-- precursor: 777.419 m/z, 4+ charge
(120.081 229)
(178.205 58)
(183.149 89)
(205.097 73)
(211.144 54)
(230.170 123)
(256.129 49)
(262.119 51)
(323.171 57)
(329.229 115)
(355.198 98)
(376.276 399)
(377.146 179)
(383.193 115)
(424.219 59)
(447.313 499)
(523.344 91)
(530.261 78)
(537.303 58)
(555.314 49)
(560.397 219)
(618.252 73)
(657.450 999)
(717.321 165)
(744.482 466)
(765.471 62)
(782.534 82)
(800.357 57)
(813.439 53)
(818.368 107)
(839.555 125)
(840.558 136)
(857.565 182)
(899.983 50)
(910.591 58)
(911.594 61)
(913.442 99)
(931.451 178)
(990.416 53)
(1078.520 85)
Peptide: FGGDPGSVTIFGESAGGESVSVLVLSPLAK[+229.1629]
How sure: very likely
Other contenders: none
Mods: a TMT 6/10/11-plex tag on K30 | Elemental formula: C137[13C]4H225N32[15N]O45 | Calculated monoisotopic mass: 3105.6437 Da | Intensity explained: 81% | Bond coverage: 14 of 29 | Precursor neutral mass: 3105.647 Da | Order not fixed by the main ion series: F1-G2, P5-S7, G12-V24
Ion assignments: y1 (376.28), y2 (447.31), y3 (560.40), y4 (657.45), y4^2+ (329.23), y5 (744.48), y6 (857.57), b2 (205.10), b3 (262.12), b4 (377.15), b7 (618.25), b8 (717.32), b9 (818.37), b10 (931.45), b11 (1078.52), y6-H2O (839.56), b9-H2O (800.36), b10-H2O (913.44), internal PL-CO (183.15), internal PL (211.14), internal PGSVTI (555.31), imm F (120.08), whole tag (230.17), y6-H2O iso1 (840.56)

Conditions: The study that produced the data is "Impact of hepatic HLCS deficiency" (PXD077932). Material from Mus musculus was analysed. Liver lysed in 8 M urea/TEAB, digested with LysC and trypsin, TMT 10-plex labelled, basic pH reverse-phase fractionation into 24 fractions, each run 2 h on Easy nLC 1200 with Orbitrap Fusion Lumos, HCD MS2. Sample details: run type: fraction series; material: liver; genotype: Hlcs floxed; time: 24 h fasted; tmt mix: eGFP-injected control and iCre-injected Hlcs liver knockout; fraction: 8. Digested with trypsin. Instrument = Orbitrap Fusion Lumos; fragmentation = HCD.